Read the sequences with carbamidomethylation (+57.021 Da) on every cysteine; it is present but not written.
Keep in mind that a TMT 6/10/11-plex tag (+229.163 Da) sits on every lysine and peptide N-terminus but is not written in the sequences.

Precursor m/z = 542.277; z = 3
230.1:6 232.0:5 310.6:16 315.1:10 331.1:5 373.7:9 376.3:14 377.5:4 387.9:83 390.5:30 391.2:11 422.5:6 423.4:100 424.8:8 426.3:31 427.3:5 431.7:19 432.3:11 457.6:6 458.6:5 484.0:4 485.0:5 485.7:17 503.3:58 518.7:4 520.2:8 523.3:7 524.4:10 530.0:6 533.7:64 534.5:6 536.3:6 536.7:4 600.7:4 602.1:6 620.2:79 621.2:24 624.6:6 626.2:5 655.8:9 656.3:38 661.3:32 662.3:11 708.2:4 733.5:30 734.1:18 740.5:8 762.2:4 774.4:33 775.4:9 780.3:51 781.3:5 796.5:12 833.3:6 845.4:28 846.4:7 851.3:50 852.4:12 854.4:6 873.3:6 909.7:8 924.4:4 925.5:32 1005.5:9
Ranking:
#1 GINFIACPTCSR, 99%
Modified residues: only the fixed ones
Elemental formula: C66[13C]4H114N19[15N]O20S2
Matched intensity: 60%
From protein: 4-hydroxy-3-methylbut-2-en-1-yl diphosphate synthase (flavodoxin) (ispG, P62622)
Location: 264-275
Species: Escherichia coli
Measured neutral mass: 1623.809 Da
Explained peaks: [(310.6, "y5(2+)"), (387.9, "b5(2+)"), (390.5, "y6(2+)"), (423.4, "b6(2+)"), (426.3, "y7(2+)"), (503.3, "b7(2+)"), (523.3, "y4"), (620.2, "y5"), (621.2, "y5 iso1"), (661.3, "b4"), (662.3, "b4 iso1"), (762.2, "y6-18"), (774.4, "b5"), (775.4, "b5 iso1"), (780.3, "y6"), (781.3, "y6 iso1"), (845.4, "b6"), (846.4, "b6 iso1"), (851.3, "y7"), (852.4, "y7 iso1"), (1005.5, "b7")]

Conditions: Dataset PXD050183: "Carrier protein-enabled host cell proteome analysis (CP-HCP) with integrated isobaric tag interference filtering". The biological source of the sample is Escherichia coli. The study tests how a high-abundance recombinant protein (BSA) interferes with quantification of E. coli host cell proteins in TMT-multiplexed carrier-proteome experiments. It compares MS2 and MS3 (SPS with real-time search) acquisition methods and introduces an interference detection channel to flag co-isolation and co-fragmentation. Recorded for this sample: strain: DH5-alpha; material: cell lysate digest; medium: LB broth. Proteins were cut into peptides with trypsin. Instrument = Orbitrap Fusion; fragmentation = CID. Expect fragment mass errors of up to 0.5 m/z.